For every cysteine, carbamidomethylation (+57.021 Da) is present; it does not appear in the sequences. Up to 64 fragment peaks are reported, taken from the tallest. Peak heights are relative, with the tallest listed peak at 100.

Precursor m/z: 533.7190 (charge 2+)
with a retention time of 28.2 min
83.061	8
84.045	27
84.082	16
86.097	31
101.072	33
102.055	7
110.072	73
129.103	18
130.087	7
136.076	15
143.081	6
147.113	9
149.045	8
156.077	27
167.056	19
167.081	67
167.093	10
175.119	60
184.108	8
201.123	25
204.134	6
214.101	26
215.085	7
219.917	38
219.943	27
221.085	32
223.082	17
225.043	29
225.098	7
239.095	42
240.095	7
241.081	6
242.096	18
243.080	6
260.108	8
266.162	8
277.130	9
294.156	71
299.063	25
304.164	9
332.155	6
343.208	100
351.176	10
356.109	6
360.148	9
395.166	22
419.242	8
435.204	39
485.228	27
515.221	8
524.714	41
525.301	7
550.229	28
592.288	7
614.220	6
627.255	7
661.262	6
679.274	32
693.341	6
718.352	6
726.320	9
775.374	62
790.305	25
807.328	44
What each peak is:
175.119 y1
304.164 y2
435.204 y3
550.229 y4
679.274 y5
807.328 y6
260.108 b2
661.262 y5-H2O
790.305 y6-NH3
395.166 y6-H2O++
242.096 b2-H2O
243.080 b2-NH3
614.220 b5-H2O
101.072 a1
524.714 parent-H2O++
84.045 immonium E-H2O
102.055 immonium E
Interpretation: QMQEDMER (99%)
Theoretical neutral mass: 1065.4219 Da
Precursor error: +1.4 ppm
Share of listed intensity explained: 29%
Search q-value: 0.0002
Measured neutral mass: 1065.423 Da

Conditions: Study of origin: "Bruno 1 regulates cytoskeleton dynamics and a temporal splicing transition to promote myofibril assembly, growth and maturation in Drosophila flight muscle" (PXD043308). The specimen is from Drosophila melanogaster. Experimental condition: material: flight muscle. The protein sample was treated with trypsin for digestion. Instrument: Q Exactive HF (fragmentation by HCD).